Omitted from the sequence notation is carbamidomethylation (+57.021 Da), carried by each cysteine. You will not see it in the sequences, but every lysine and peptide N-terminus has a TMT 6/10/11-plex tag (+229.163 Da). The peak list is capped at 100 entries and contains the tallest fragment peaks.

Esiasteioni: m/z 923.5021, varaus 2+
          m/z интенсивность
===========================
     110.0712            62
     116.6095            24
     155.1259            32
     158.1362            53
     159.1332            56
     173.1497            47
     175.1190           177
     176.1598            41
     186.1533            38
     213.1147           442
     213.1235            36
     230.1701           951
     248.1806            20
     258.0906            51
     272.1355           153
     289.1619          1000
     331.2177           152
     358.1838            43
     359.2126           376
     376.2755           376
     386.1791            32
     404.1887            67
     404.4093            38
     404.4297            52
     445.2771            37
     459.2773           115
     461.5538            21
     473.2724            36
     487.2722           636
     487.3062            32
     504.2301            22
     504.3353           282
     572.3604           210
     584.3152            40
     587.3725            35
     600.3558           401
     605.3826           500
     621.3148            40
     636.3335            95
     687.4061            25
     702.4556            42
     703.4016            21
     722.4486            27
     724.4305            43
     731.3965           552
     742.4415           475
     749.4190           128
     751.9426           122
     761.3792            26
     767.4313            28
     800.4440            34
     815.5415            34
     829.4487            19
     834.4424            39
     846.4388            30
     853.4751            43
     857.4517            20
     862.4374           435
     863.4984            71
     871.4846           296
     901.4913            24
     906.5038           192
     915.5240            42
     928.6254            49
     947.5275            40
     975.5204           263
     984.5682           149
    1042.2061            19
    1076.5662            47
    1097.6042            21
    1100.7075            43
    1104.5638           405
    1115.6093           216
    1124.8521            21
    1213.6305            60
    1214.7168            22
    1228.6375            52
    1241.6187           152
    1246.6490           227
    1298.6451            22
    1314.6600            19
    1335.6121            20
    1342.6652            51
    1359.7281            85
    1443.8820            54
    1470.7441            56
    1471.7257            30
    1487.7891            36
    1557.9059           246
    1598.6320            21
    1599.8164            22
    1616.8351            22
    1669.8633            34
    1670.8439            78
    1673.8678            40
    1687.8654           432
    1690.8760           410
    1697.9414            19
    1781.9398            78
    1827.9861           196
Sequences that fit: {"EQIMMLEHTQK": 0.99}
Mods: only the fixed ones
Matched intensity: 59%
Species: Homo sapiens
Order not fixed by the main ion series: none
Fragment assignments: 110.0712 Imm-H, 230.1701 whole tag, 331.2177 a1, 359.2126 b1, 376.2755 y1, 459.2773 a2, 487.2722 b2, 487.3062 y2-NH3, 504.2301 int. QIMM, 504.3353 y2, 572.3604 a3, 587.3725 y3-H2O, 600.3558 b3, 605.3826 y3, 621.3148 b8++, 703.4016 a4, 724.4305 y4-H2O, 731.3965 b4, 742.4415 y4, 834.4424 a5, 853.4751 y5-H2O, 862.4374 b5, 871.4846 y5, 947.5275 a6, 975.5204 b6, 984.5682 y6, 1076.5662 a7, 1097.6042 y7-H2O, 1104.5638 b7, 1115.6093 y7, 1213.6305 a8, 1228.6375 y8-H2O, 1241.6187 b8, 1246.6490 y8, 1342.6652 b9, 1359.7281 y9, 1487.7891 y10

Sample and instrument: Source species: Homo sapiens. Experimental condition: material: esophageal biopsy; multiplexed: Barrett's esophagus, paired adjacent normal and non-Barrett's control biopsies. The protein sample was treated with trypsin for digestion. Mass spectrometer used: Q Exactive HF-X. Note that fragments of known charge are reported as if singly charged.